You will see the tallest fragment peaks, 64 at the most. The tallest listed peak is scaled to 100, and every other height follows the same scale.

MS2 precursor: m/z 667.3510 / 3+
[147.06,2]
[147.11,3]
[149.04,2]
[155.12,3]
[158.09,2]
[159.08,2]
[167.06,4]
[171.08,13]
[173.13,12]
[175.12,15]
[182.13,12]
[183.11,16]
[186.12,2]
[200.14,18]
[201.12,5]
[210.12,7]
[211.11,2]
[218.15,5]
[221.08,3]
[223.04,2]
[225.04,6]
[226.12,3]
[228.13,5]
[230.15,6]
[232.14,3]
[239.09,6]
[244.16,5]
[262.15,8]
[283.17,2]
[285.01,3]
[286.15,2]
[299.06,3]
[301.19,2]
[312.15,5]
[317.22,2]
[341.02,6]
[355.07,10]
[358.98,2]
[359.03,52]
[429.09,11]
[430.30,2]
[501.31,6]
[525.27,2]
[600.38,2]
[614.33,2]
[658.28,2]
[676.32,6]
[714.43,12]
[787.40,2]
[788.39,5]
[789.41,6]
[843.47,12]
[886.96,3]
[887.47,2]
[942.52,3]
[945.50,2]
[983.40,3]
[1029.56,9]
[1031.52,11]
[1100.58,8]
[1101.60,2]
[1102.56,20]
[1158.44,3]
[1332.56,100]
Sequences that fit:
- QVTVDDNKASVENVTRPK [0.99]
Formula: C83H142N26O31
Theoretical neutral mass: 1999.0334 Da
Error: -1.1 ppm
Explained intensity: 19%
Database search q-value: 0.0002
Residues whose order the peaks leave open: Q1-V2, T3-A9, T15-R16
Peak identities: 147.11 (y1) | 200.14 (a2) | 210.12 (b2-H2O) | 211.11 (b2-NH3) | 228.13 (b2) | 244.16 (y2) | 301.19 (a3) | 312.15 (b3-NH3) | 501.31 (y4) | 525.27 (b5-H2O) | 600.38 (y5) | 714.43 (y6) | 843.47 (y7) | 886.96 (y16++) | 942.52 (y8) | 1029.56 (y9)

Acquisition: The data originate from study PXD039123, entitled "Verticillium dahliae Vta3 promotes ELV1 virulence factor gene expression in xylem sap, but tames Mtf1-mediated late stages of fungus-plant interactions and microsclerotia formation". The sample was obtained from Verticillium dahliae JR2. Recorded for this sample: strain: JR2; material: mycelium; medium: potato dextrose medium; time: 5 days growth; extract: GFP-Trap pull-down eluate. The protease used was trypsin. MS used: Q Exactive HF. The peak lists were processed by MaxQuant, which moves fragments of known charge to their 1+ m/z.